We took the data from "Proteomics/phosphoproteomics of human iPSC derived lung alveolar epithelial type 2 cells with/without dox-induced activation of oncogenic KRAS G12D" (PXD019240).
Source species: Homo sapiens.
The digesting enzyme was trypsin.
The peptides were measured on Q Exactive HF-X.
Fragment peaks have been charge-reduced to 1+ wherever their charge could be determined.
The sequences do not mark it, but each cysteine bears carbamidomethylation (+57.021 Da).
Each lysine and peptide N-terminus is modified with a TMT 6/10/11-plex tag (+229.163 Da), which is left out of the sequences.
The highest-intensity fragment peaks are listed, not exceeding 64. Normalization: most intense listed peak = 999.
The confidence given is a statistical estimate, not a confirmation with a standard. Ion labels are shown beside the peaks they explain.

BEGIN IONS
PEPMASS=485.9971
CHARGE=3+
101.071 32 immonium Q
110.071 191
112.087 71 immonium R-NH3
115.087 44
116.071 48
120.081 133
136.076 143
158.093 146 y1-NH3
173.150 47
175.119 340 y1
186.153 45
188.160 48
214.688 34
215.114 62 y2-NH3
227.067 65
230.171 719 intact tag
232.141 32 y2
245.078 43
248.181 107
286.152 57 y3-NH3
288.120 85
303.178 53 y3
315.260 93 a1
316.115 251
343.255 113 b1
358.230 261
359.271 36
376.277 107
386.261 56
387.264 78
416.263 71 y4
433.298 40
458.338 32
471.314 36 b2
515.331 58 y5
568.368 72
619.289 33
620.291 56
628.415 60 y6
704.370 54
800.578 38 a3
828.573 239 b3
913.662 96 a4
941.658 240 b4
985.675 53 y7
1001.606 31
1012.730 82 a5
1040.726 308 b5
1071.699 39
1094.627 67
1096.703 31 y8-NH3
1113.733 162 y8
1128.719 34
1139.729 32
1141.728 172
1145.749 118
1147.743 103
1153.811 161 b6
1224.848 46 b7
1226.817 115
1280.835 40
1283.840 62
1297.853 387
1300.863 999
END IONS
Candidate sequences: {"IQKLVLAGR": "99%"}
Mods: only the fixed ones
Theoretical neutral mass: 1454.9703 Da
Mass error: -0.5 ppm
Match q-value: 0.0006
Protein: Ran-binding protein 9 (RANBP9, Q96S59)
Species: Homo sapiens
Measured neutral mass: 1454.969 Da